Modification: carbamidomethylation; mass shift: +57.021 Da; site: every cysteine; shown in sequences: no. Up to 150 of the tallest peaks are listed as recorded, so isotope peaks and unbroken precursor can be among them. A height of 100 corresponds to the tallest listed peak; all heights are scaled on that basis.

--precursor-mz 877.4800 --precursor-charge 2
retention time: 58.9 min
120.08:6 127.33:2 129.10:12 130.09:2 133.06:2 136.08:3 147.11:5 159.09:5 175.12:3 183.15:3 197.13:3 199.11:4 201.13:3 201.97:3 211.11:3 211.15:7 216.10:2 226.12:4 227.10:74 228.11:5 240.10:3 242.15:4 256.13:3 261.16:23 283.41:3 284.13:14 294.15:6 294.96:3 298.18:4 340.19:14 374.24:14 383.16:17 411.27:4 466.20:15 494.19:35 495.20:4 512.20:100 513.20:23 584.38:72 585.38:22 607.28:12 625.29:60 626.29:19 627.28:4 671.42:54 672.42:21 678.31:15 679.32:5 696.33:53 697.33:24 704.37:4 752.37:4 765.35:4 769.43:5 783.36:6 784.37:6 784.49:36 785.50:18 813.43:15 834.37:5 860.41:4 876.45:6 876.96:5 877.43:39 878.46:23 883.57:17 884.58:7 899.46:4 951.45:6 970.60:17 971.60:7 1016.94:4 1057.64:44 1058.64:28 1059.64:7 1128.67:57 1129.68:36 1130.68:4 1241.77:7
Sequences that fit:
  ATGGPELASSVLSPLLNK | 0.90
Modified residues: none | Elemental formula: C77H132N20O26 | Theoretical neutral mass: 1752.9622 Da | Mass error: -9.5 ppm | Explained intensity: 44% | Bond coverage: 10 of 17 | Protein match: Epidermal growth factor receptor kinase substrate 8 (EPS8, Q12929) | Location: 371-388 | Organism: Homo sapiens | Stretches of unproven order: A1-L7, P14-L15
Annotation: 129.10 (y1-H2O+); 130.09 (y1-NH3+); 147.11 (y1+); 216.10 (TGG internal); 261.16 (y2+); 284.13 (GPE internal); 298.18 (LSP internal); 340.19 (PEL internal); 374.24 (y3+); 411.27 (LSPL internal); 584.38 (y5+); 585.38 (y5+ isotope); 671.42 (y6+); 672.42 (y6+ isotope); 784.49 (y7+); 785.50 (y7+ isotope); 883.57 (y8+); 884.58 (y8+ isotope); 970.60 (y9+); 971.60 (y9+ isotope); 1057.64 (y10+); 1058.64 (y10+ isotope); 1059.64 (y10+ 2nd isotope); 1128.67 (y11+); 1129.68 (y11+ isotope); 1130.68 (y11+ 2nd isotope)

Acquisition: organism=Homo sapiens. Fragment ions were generated by HCD.